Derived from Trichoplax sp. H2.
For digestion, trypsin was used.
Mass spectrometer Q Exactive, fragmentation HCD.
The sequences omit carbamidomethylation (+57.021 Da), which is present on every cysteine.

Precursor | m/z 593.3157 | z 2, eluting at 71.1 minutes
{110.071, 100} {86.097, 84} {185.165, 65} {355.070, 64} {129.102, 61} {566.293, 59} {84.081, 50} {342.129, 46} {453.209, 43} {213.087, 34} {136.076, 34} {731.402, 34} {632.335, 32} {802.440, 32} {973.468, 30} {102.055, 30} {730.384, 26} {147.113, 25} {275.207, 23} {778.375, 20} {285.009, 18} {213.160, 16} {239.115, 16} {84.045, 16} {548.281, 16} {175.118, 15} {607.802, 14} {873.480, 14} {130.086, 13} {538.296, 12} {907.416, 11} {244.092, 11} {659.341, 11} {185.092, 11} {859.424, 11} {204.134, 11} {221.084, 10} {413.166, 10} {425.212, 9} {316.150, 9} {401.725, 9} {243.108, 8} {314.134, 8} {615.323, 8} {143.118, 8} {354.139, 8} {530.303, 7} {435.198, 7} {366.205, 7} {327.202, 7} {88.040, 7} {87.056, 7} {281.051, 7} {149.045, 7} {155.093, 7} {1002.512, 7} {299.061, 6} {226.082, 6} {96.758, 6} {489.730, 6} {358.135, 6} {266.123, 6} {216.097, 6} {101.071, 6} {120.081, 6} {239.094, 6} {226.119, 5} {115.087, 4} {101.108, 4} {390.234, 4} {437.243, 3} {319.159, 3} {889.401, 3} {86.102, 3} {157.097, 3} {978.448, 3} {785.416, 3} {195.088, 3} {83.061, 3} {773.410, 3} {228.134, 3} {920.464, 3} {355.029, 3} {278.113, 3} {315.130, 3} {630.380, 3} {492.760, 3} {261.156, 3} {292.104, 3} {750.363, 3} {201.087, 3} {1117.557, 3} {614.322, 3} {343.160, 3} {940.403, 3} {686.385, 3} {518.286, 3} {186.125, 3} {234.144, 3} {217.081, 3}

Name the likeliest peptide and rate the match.
VINEAEQNLR
ID confidence: 99%
Next best: none

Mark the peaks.
| m/z | ion |
|---|---|
| 84.045 | immonium E-H2O |
| 86.097 | immonium L/I |
| 87.056 | immonium N |
| 101.071 | immonium Q |
| 102.055 | immonium E |
| 175.118 | y1 |
| 185.165 | a2 |
| 213.160 | b2 |
| 327.202 | b3 |
| 530.303 | y4 |
| 659.341 | y5 |
| 730.384 | y6 |
| 859.424 | y7 |
| 973.468 | y8 |
Likely interfering peptide: HTDVIPDEAAVNQDKK/3 at m/z 593.97, with y1 147.113, b2 239.115, y2 275.207, b3 354.139, y3 390.234, b4 453.209, b5 566.293, y5 632.335, y6 731.402, b7 778.375, y7 802.440, y8 873.480, b8 907.416, b9 978.448, y9 1002.512